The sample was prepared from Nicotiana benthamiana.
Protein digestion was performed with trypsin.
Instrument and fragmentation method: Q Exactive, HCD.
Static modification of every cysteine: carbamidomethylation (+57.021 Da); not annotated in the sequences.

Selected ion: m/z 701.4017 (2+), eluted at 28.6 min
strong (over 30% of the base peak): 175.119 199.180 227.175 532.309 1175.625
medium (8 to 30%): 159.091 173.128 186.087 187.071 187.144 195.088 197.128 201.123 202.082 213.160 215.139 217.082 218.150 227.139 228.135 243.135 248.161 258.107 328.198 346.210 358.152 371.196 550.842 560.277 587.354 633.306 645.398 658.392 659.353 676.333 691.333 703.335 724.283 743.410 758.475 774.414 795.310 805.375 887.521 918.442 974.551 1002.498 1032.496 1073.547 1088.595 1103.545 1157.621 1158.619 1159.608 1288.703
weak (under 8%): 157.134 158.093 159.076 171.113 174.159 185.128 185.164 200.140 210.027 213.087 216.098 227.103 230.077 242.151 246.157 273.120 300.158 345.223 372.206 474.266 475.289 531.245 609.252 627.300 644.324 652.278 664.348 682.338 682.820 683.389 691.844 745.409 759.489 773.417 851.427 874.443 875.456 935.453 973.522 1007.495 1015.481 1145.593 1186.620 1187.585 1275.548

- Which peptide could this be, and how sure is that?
  IISNSEIIGNITK
Certainty: 99%

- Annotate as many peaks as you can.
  {"199.180": "a2", "227.175": "b2", "248.161": "y2", "475.289": "y4", "532.309": "y5", "627.300": "b6-NH3", "644.324": "b6", "645.398": "y6", "758.475": "y7", "887.521": "y8", "974.551": "y9", "1088.595": "y10", "1157.621": "y11-H2O", "1175.625": "y11", "1288.703": "y12"}